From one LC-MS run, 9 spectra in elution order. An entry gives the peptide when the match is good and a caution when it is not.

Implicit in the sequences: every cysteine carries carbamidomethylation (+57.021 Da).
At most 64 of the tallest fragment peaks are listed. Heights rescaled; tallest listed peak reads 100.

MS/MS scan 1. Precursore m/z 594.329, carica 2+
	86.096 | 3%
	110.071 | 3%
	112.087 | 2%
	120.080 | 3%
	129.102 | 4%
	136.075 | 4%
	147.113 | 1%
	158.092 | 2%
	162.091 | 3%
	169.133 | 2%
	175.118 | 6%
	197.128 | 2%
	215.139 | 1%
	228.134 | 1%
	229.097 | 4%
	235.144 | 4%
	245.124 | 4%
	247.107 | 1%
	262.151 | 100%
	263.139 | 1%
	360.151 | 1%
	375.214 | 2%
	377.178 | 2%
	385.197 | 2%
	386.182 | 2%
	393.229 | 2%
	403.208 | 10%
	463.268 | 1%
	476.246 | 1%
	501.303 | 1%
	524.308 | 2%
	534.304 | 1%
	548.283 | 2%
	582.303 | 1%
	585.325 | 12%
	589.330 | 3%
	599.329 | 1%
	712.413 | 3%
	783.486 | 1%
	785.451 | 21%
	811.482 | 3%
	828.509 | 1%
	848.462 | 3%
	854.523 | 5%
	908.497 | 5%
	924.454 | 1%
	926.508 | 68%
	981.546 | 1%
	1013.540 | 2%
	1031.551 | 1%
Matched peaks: 175.12 is y1 +R, 262.15 is y2 +S, 377.18 is y3 +D, 476.25 is y4 +V, 589.33 is y5 +L, 785.45 is y7 +PV, 393.23 is y7²⁺, 247.11 is b2 +[Acetyl]-FG, 403.21 is b3 +R, 599.33 is b5 +PV, 712.41 is b6 +L, 811.48 is b7 +V, 926.51 is b8 +D, 1013.54 is b9 +S, 158.09 is y1-NH3, 245.12 is y2-NH3, 360.15 is y3-NH3, 981.55 is y9-NH3, 229.10 is b2-H2O, 385.20 is b3-H2O, 386.18 is b3-NH3, 582.30 is b5-NH3, 908.50 is b8-H2O, 162.09 is a1, 375.21 is a3, 783.49 is a7, 585.33 is precursor-H2O²⁺, 169.13 is int. PV-CO, 197.13 is int. PV, 524.31 is int. PVLVD, 86.10 is imm L/I, 112.09 is imm R-NH3, 120.08 is imm F
Interpretation: [Acetyl]-FGRPVLVDSR
Match confidence: highly likely
Modified residues: acetylation on the N-terminus
Chemical formula: C53H86N16O15
Calculated mass: 1186.6459 Da
Intensity explained: 88%

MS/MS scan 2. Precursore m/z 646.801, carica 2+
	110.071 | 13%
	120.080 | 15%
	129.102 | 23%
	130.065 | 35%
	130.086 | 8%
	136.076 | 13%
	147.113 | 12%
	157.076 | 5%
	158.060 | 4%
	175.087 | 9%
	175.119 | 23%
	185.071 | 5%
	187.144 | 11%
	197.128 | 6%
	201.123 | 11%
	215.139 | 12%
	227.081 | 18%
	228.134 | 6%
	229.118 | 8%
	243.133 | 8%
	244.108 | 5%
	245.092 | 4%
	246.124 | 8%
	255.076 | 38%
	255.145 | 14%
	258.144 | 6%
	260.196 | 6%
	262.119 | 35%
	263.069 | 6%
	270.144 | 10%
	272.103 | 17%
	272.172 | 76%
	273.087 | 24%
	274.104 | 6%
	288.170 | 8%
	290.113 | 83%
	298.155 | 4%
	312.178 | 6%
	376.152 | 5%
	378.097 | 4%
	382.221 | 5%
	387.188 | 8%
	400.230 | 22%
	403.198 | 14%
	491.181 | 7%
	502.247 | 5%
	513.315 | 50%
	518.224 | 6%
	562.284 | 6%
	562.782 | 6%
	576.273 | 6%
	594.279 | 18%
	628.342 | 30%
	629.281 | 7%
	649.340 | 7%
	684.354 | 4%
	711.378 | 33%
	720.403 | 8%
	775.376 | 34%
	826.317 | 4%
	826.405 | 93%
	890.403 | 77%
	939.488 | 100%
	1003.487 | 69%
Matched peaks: 175.12 is y1 +R, 272.17 is y2 +P, 400.23 is y3 +Q, 513.32 is y4 +L, 628.34 is y5 +D, 775.38 is y6 +M[Oxidation], 890.40 is y7 +D, 1003.49 is y8 +L, 502.25 is y8²⁺, 290.11 is b2 +SW[Oxidation], 403.20 is b3 +L, 518.22 is b4 +D, 255.15 is y2-NH3, 382.22 is y3-H2O, 711.38 is y6-CH4SO, 826.41 is y7-CH4SO, 939.49 is y8-CH4SO, 594.28 is y9-H2O²⁺, 272.10 is b2-H2O, 262.12 is a2, 201.12 is int. LD-CO, 229.12 is int. LD, 263.07 is int. DM[Oxidation], 376.15 is int. LDM[Oxidation], 378.10 is int. DM[Oxidation]D, 491.18 is int. LDM[Oxidation]D
Interpretation: SW[Oxidation]LDM[Oxidation]DLQPR
Match confidence: more likely than not

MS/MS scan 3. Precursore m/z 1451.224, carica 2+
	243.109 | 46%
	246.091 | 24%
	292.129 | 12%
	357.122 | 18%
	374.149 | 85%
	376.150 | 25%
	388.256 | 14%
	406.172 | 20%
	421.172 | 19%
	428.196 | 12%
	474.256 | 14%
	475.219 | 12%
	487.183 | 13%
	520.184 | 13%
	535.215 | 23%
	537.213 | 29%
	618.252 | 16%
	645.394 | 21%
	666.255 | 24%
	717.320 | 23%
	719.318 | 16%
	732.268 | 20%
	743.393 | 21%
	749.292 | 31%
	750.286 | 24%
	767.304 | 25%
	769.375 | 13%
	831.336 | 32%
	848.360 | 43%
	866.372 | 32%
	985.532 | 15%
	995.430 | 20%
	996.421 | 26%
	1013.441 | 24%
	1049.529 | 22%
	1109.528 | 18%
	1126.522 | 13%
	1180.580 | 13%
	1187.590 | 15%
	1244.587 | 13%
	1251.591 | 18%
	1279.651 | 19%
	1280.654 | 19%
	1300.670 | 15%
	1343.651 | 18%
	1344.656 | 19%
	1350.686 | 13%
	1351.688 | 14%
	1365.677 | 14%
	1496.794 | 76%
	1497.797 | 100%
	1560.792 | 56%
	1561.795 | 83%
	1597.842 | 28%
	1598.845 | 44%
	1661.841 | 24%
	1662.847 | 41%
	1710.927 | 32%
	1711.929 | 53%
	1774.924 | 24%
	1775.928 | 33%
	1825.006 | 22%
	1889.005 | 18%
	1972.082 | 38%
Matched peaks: 388.26 is y4, 645.39 is y6 +KE, 1049.53 is y9 +EQM[Oxidation], 1251.59 is y11 +SD, 1560.79 is y14 +PVL, 1661.84 is y15 +T, 1774.92 is y16 +L, 246.09 is b2 +MN, 374.15 is b3 +Q, 537.21 is b4 +Y, 666.26 is b5 +E, 767.30 is b6 +T, 866.37 is b7 +V, 1013.44 is b8 +F, 1126.52 is b9 +I, 985.53 is y9-CH4SO, 1187.59 is y11-CH4SO, 1300.67 is y12-CH4SO, 1496.79 is y14-CH4SO, 1597.84 is y15-CH4SO, 1710.93 is y16-CH4SO, 357.12 is b3-NH3, 520.18 is b4-NH3, 749.29 is b6-H2O, 848.36 is b7-H2O, 995.43 is b8-H2O, 996.42 is b8-NH3, 406.17 is int. NQY, 421.17 is int. QYE, 535.22 is int. NQYE, 1497.80 is y14-CH4SO M+1, 1561.80 is y14 M+1, 1598.85 is y15-CH4SO M+1, 1662.85 is y15 M+1, 1711.93 is y16-CH4SO M+1, 1775.93 is y16 M+1
Interpretation: MNQYETVFILTPVLSDEQM[Oxidation]KEAVAK at M+1
Match confidence: almost certain
Modified residues: oxidation on M19
Chemical formula: C128H206N30O42S2
Calculated mass: 2899.4347 Da
Intensity explained: 69%
Protein match: Small ribosomal subunit protein bS6 (rpsF, A0A0H5BL28)

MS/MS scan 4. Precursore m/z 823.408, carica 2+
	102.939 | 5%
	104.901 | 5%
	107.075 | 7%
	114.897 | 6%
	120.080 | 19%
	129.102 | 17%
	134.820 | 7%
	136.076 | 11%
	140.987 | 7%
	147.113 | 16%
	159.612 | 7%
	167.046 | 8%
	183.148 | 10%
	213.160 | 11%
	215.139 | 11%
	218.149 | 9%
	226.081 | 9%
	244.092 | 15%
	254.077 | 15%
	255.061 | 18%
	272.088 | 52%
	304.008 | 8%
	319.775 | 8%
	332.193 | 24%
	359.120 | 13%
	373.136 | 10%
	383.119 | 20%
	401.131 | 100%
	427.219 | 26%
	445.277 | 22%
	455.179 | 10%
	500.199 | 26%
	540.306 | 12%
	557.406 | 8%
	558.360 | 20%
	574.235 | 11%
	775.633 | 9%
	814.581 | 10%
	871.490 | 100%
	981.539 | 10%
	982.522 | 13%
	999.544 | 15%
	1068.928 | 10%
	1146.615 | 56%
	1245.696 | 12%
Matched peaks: 147.11 is y1 +K, 218.15 is y2 +A, 332.19 is y3 +N, 445.28 is y4 +I, 558.36 is y5 +L, 871.49 is y8 +PTD, 999.54 is y9 +Q, 1146.62 is y10 +F, 272.09 is b2 +[Acetyl]-DN, 401.13 is b3 +E, 500.20 is b4 +V, 129.10 is y1-H2O, 981.54 is y9-H2O, 982.52 is y9-NH3, 254.08 is b2-H2O, 255.06 is b2-NH3, 383.12 is b3-H2O, 244.09 is a2, 373.14 is a3, 427.22 is int. PTDL, 540.31 is int. PTDLI, 120.08 is imm F
Interpretation: [Acetyl]-DNEVFQPTDLINAK
Match confidence: more likely than not

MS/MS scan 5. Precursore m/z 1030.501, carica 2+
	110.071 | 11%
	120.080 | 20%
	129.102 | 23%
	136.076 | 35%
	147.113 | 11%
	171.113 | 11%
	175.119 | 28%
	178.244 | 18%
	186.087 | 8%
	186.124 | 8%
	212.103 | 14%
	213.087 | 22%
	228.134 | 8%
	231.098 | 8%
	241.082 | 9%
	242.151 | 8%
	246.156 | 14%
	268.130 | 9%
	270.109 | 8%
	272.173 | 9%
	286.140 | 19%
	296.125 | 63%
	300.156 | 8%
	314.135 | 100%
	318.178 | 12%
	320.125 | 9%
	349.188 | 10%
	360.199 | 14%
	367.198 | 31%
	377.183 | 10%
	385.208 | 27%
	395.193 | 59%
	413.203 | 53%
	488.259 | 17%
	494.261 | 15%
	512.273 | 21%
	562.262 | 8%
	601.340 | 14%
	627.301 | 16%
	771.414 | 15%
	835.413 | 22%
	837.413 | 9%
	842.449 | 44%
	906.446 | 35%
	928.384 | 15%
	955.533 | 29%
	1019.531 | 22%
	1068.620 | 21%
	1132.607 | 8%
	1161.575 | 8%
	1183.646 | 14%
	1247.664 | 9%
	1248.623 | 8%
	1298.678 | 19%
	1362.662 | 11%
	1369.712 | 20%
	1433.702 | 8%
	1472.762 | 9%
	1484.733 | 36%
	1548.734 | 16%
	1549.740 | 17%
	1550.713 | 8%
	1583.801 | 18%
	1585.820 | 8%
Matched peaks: 175.12 is y1 +R, 246.16 is y2 +A, 360.20 is y3 +N, 488.26 is y4 +Q, 601.34 is y5 +I, 835.41 is y7 +SM[Oxidation], 906.45 is y8 +A, 1019.53 is y9 +I, 1132.61 is y10 +L, 1362.66 is y12 +DD, 1433.70 is y13 +A, 1548.73 is y14 +D, 213.09 is b2 +[Delta:H(2)C(2)]-EG, 314.14 is b3 +T, 413.20 is b4 +V, 512.27 is b5 +V, 627.30 is b6 +D, 928.38 is b9 +ADD, 771.41 is y7-CH4SO, 842.45 is y8-CH4SO, 955.53 is y9-CH4SO, 1068.62 is y10-CH4SO, 1183.65 is y11-CH4SO, 1298.68 is y12-CH4SO, 1369.71 is y13-CH4SO, 1484.73 is y14-CH4SO, 1583.80 is y15-CH4SO, 296.13 is b3-H2O, 395.19 is b4-H2O, 494.26 is b5-H2O, 286.14 is a3, 385.21 is a4, 186.09 is int. NA, 242.15 is int. IQ, 1549.74 is y14 M+1
Interpretation: [Delta:H(2)C(2)]-EGTVVDADDLIASM[Oxidation]IQNAR
Match confidence: highly likely
Modified residues: an acetaldehyde adduct on the N-terminus and oxidation on M14
Calculated mass: 2058.9892 Da
Intensity explained: 71%
Protein match: Arginine--tRNA ligase (argS, A0A2G8I9R8)

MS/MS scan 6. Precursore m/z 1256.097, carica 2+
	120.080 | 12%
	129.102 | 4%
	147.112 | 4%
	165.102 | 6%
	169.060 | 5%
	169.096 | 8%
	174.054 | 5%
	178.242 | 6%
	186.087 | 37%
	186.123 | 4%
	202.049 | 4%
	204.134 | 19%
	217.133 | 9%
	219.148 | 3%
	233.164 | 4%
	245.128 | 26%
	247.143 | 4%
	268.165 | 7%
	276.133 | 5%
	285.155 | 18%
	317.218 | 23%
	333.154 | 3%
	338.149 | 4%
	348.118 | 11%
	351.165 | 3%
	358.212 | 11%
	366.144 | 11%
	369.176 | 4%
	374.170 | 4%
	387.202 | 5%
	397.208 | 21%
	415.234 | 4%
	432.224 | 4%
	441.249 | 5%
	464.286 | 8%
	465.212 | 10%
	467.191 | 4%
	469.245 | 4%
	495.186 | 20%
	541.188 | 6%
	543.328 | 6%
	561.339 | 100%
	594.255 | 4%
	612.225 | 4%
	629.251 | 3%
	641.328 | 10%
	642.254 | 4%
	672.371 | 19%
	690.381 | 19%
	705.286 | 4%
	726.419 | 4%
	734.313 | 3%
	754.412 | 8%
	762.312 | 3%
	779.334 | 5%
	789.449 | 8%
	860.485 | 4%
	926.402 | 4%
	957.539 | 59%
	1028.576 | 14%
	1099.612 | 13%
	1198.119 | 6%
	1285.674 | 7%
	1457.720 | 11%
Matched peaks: 147.11 is y1 +K, 204.13 is y2 +G, 317.22 is y3 +I, 464.29 is y4 +F, 561.34 is y5 +P, 690.38 is y6 +E, 789.45 is y7 +V, 860.49 is y8 +A, 957.54 is y9 +P, 1028.58 is y10 +A, 1099.61 is y11 +A, 1285.67 is y13 +GE, 1457.72 is y15 +GD, 186.09 is b2 +GQ, 285.16 is b3 +V, 432.22 is b4 +F, 779.33 is b6 +W[Dioxidation]E, 926.40 is b7 +F, 129.10 is y1-H2O, 186.12 is y2-H2O, 672.37 is y6-H2O, 169.06 is b2-NH3, 762.31 is b6-NH3, 169.10 is int. AP, 217.13 is int. PF-CO, 219.15 is int. VF-CO, 245.13 is int. PF, 247.14 is int. VF, 268.17 is int. PAV, 276.13 is int. FQ, 333.15 is int. FQG, 338.15 is int. FW[Dioxidation]-CO, 348.12 is int. W[Dioxidation]E, 358.21 is int. PFI, 366.14 is int. FW[Dioxidation], 369.18 is int. EAAP, 374.17 is int. EPF, 397.21 is int. PAVE, 415.23 is int. PFIG, 465.21 is int. VFW[Dioxidation], 495.19 is int. FW[Dioxidation]E, 594.26 is int. VFW[Dioxidation]E, 641.33 is int. PAVEPF, 642.25 is int. FW[Dioxidation]EF, 120.08 is imm F
Interpretation: GQVFW[Dioxidation]EFQGDGEAAPAVEPFIGK
Match confidence: highly likely
Modified residues: dioxidation on W5
Chemical formula: C116H163N27O36
Calculated mass: 2510.1754 Da
Intensity explained: 87%

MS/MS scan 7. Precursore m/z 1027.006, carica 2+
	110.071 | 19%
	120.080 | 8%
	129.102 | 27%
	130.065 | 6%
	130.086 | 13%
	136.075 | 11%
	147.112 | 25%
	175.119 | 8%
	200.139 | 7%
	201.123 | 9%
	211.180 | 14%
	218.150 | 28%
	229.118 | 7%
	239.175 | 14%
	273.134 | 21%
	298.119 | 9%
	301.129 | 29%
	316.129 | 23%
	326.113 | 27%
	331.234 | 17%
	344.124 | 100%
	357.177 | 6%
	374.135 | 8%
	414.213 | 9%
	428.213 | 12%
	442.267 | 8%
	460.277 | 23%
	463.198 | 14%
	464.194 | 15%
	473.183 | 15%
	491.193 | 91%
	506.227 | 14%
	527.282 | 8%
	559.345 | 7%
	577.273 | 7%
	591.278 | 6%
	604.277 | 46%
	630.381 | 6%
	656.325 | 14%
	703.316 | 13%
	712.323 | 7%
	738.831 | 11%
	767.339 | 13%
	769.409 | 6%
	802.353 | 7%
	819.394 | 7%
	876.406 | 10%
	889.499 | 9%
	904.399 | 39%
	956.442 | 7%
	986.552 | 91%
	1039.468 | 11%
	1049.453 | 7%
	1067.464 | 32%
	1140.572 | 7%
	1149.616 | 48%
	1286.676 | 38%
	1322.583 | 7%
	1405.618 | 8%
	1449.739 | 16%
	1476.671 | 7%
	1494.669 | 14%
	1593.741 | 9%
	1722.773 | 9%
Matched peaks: 147.11 is y1 +K, 218.15 is y2 +A, 331.23 is y3 +L, 460.28 is y4 +E, 559.35 is y5 +V, 630.38 is y6 +A, 889.50 is y9 +SAT, 986.55 is y10 +P, 1149.62 is y11 +Y, 1286.68 is y12 +H, 1449.74 is y13 +Y, 344.12 is b2 +[Acetyl]-DW, 491.19 is b3 +F, 604.28 is b4 +L, 767.34 is b5 +Y, 904.40 is b6 +H, 1067.46 is b7 +Y, 1322.58 is b10 +PSA, 712.32 is b11²⁺ +T, 1494.67 is b12 +A, 1593.74 is b13 +V, 1722.77 is b14 +E, 129.10 is y1-H2O, 130.09 is y1-NH3, 200.14 is y2-H2O, 201.12 is y2-NH3, 442.27 is y4-H2O, 326.11 is b2-H2O, 473.18 is b3-H2O, 1049.45 is b7-H2O, 1405.62 is b11-H2O, 703.32 is b11-H2O²⁺, 1476.67 is b12-H2O, 738.83 is b12-H2O²⁺, 316.13 is a2, 463.20 is a3, 876.41 is a6, 1039.47 is a7, 229.12 is int. VE, 273.13 is int. YH-CO, 301.13 is int. YH, 357.18 is int. PSAT, 414.21 is int. LYH, 428.21 is int. PSATA, 464.19 is int. YHY, 527.28 is int. PSATAV, 110.07 is imm H, 120.08 is imm F, 136.08 is imm Y
Interpretation: [Acetyl]-DWFLYHYPSATAVELAK
Match confidence: more likely than not

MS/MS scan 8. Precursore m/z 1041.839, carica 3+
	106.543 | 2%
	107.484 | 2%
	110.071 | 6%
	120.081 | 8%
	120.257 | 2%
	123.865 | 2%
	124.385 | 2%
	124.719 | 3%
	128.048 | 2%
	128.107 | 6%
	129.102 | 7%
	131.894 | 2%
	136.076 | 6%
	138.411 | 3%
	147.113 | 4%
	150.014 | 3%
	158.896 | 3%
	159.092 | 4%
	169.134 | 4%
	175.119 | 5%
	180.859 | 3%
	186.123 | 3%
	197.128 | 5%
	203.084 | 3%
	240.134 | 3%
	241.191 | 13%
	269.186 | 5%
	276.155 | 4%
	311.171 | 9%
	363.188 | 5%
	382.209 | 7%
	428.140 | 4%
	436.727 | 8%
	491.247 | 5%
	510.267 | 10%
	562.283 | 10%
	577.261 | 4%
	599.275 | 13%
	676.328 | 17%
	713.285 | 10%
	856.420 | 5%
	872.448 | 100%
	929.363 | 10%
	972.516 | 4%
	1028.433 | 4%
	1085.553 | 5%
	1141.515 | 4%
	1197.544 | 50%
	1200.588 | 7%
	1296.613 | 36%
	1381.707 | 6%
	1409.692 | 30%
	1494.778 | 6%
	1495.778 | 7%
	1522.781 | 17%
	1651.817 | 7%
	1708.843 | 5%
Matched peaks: 147.11 is y1 +K, 276.16 is y2 +E, 363.19 is y3 +S, 491.25 is y4 +Q, 562.28 is y5 +A, 676.33 is y6 +N, 872.45 is y8 +PV, 436.73 is y8²⁺, 1085.55 is y10 +NV, 1200.59 is y11 +D, 269.19 is b2 +[Acetyl]-II, 1197.54 is b9, 599.28 is b9²⁺, 1296.61 is b10 +V, 1409.69 is b11 +L, 1522.78 is b12 +I, 1651.82 is b13 +E, 1708.84 is b14 +G, 129.10 is y1-H2O, 128.11 is a1, 241.19 is a2, 1381.71 is a11, 1494.78 is a12, 169.13 is int. VP-CO, 197.13 is int. VP, 311.17 is int. NVP, 382.21 is int. PVNA, 510.27 is int. PVNAQ, 136.08 is imm Y, 1495.78 is a12 M+1
Interpretation: [Acetyl]-IITDYRDYDVLIEGNTDNVPVNAQSEK
Match confidence: more likely than not

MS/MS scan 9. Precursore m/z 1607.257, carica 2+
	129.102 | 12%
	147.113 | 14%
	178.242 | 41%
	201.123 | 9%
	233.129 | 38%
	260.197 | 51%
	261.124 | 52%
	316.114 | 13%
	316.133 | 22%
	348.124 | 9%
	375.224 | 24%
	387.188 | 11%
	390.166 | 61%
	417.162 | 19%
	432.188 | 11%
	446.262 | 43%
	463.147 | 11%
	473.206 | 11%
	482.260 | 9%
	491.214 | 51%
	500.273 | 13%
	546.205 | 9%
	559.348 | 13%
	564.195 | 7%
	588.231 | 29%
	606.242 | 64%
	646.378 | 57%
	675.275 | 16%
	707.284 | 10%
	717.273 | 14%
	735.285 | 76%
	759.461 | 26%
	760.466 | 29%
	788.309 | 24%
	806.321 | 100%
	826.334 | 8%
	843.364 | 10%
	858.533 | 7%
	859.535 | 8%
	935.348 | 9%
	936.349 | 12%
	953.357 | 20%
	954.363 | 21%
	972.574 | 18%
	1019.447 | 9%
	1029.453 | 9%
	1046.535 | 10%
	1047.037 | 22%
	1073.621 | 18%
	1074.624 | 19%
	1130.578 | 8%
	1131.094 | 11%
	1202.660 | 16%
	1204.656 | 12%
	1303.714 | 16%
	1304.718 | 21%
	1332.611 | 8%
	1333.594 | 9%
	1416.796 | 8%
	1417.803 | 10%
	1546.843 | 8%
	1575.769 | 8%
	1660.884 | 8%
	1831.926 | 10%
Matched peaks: none made
Interpretation: unidentified

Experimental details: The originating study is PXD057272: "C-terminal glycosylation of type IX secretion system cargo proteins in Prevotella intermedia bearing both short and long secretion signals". The sample comes from Prevotella intermedia ATCC 25611 = DSM 20706. Sample conditions: strain: ATCC 25611; medium: brain-heart infusion and tryptic soy broth with hemin, vitamin K and cysteine; time: 24 h growth. Proteins were cut into peptides with trypsin. Instrument used: Orbitrap Fusion Lumos.